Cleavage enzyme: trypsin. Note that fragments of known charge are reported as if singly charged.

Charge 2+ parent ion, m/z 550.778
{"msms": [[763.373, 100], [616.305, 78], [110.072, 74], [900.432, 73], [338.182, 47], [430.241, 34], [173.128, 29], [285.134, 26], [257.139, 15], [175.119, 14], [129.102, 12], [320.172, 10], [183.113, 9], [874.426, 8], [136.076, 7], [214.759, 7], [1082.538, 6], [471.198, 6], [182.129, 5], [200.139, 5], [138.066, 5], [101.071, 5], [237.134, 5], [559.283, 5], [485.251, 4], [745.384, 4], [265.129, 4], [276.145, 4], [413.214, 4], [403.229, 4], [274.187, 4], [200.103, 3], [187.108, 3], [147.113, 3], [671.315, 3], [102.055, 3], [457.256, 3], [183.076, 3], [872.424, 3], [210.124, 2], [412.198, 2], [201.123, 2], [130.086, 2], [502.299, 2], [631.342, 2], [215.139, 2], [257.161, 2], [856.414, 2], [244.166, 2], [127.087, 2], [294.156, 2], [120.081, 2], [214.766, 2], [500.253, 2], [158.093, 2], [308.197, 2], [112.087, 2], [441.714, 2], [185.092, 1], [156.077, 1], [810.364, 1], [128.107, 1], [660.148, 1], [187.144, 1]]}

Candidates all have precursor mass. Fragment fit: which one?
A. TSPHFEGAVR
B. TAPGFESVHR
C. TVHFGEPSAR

C

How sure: secure
What each peak is:
| m/z | ion |
|---|---|
| 175.119 | y1 |
| 430.241 | y4 |
| 559.283 | y5 |
| 616.305 | y6 |
| 763.373 | y7 |
| 900.432 | y8 |
| 500.253 | y9 2+ |
| 201.123 | b2 |
| 338.182 | b3 |
| 485.251 | b4 |
| 671.315 | b6 |
| 158.093 | y1-NH3 |
| 413.214 | y4-NH3 |
| 441.714 | y8-H2O 2+ |
| 183.113 | b2-H2O |
| 320.172 | b3-H2O |
| 173.128 | a2 |
| 457.256 | a4 |
| 185.092 | int(PS) |
| 237.134 | int(VH) |
| 257.139 | int(HF-CO) |
| 285.134 | int(HF) |
| 471.198 | int(HFGE) |
| 102.055 | imm(E) |
| 110.072 | imm(H) |
| 112.087 | imm(R-NH3) |
| 120.081 | imm(F) |